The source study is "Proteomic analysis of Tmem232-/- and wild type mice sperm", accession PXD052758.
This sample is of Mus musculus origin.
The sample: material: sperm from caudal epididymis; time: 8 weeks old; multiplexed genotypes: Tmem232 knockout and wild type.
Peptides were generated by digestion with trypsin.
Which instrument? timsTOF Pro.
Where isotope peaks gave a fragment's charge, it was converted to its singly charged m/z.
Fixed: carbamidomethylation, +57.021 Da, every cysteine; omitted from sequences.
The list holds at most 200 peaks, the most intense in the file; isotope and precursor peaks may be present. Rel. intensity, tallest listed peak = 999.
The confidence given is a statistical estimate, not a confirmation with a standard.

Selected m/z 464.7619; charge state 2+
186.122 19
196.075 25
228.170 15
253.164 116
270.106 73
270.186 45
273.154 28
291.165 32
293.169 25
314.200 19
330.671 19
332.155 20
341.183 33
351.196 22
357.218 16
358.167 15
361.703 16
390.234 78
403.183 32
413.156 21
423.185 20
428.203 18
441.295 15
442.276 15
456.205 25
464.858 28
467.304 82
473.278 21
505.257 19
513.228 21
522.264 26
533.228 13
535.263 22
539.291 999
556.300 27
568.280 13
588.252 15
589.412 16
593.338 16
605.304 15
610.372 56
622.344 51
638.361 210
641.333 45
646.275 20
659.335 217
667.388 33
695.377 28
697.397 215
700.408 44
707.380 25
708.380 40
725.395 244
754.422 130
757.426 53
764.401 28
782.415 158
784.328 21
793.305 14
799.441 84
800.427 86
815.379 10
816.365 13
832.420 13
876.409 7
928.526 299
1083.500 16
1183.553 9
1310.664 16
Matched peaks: 186.12 (y2-H2O); 253.16 (b2-NH3); 270.11 (internal PGD); 273.15 (y3-H2O); 291.17 (y3); 390.23 (y4); 456.21 (internal PGDVS); 505.26 (y5); 513.23 (internal PGDVSG); 522.26 (b5-NH3); 539.29 (b5); 638.36 (b6); 659.34 (y7); 697.40 (a7); 707.38 (b7-H2O); 725.40 (b7); 754.42 (a8); 764.40 (b8-H2O); 782.42 (b8)
Top hit: LRPGDVSGK, near certain, 99%
Mods: none; Molecular formula: C39H69N13O13; Theoretical neutral mass: 927.5138 Da; Explained intensity: 62%; Bond coverage: 6 of 8; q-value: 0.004; Protein's organism: Mus musculus; Cleavage: one end was not made by the enzyme; Order taken from the database: L1-R2, P3-G4